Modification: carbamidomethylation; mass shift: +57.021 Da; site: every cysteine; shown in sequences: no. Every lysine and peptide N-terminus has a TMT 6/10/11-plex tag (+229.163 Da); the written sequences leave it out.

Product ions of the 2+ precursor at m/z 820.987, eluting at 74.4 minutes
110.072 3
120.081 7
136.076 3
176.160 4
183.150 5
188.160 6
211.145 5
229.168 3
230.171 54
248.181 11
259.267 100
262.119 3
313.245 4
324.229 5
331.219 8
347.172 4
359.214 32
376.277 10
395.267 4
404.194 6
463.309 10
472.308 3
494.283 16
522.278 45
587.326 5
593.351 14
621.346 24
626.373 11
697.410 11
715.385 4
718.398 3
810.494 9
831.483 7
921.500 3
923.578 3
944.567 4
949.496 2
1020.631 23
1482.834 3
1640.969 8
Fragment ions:
| m/z | ion |
|---|---|
| 230.171 | intact tag |
| 522.278 | b2 |
| 359.214 | b1 |
| 621.346 | b3 |
| 1020.631 | y7 |
| 494.283 | a2 |
| 593.351 | a3 |
| 626.373 | y3 |
| 697.410 | y4 |
| 463.309 | y2 |
| 376.277 | y1 |
| 810.494 | y5 |
| 331.219 | a1 |
| 1640.969 | prec |
| 831.483 | b5 |
| 183.150 | int(PI-CO) |
| 324.229 | int(PIL) |
| 211.145 | int(PI) |
| 395.267 | int(PILA) |
| 944.567 | b6 |
| 718.398 | b4 |
| 136.076 | Imm-Y |
| 923.578 | y6 |
Assignment: EYVPILAYSK
Confidence: 99%
Modified residues: only the fixed ones; Chemical formula: C73[13C]8H127N13[15N]2O20; Theoretical neutral mass: 1639.9591 Da; Share of listed intensity explained: 65%; Cleavages seen: 9 of 9; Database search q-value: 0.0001; From protein: Phosphopentomutase (drm, P46353); Protein positions: 344-353; Neutral mass: 1639.959 Da; Residues the ladder does not order: none

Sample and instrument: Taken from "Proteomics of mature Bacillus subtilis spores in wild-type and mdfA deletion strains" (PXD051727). The sample was prepared from Bacillus subtilis PY79. The protease here was trypsin. Source instrument: Orbitrap Fusion.